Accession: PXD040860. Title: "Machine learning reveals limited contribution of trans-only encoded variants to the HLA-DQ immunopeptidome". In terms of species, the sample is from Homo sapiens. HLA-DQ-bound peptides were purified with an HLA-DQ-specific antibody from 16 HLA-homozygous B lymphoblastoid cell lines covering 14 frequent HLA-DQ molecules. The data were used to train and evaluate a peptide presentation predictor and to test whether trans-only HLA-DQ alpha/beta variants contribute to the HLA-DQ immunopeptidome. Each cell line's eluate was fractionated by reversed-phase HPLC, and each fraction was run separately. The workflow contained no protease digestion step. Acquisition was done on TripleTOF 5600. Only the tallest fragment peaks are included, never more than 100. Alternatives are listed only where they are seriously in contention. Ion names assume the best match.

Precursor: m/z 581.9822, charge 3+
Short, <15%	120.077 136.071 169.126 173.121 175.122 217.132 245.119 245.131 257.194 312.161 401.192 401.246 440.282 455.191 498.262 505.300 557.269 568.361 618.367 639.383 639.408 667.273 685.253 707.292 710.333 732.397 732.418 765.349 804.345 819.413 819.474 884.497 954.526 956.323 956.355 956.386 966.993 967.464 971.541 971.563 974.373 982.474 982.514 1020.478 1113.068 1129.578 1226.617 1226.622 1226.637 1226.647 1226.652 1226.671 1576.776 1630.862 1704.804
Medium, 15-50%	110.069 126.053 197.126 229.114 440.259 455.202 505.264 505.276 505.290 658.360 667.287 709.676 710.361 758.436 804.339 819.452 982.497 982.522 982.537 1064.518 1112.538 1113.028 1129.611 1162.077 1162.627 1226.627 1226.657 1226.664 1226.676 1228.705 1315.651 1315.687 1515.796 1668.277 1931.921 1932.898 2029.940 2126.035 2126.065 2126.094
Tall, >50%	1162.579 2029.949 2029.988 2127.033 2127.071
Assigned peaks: 1315.69 = y13, 658.36 = y13^2+, 440.26 = y4, 229.11 = b2, 1515.80 = y15, 758.44 = y15^2+, 568.36 = y5, 884.50 = y8, 639.38 = y6, 971.54 = y9, 1630.86 = y16, 312.16 = b3-H2O, 498.26 = b5-H2O, 954.53 = y9-NH3
Matches:
- IDTVSGSLSNMAKPRAP (90%)
Theoretical neutral mass: 1742.8985 Da; Matched intensity: 13%; Bond coverage: 8 of 16; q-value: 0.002; From protein: Phospholipid-transporting ATPase VD (ATP10D, Q9P241); Protein positions: 483-499; Observed mass: 1742.925 Da
Probable second peptide in the scan: VPPPPMEPDHPFYSNISKDR, charge 4, m/z 581.54; its peaks: 175.12 = y1, 197.13 = b2, 505.28 = y4, 618.37 = y5, 732.40 = y6, 982.50 = y8, 1129.58 = y9, 1226.63 = y10, 1704.80 = y14, 1932.90 = y16, 2029.95 = y17, 2127.03 = y18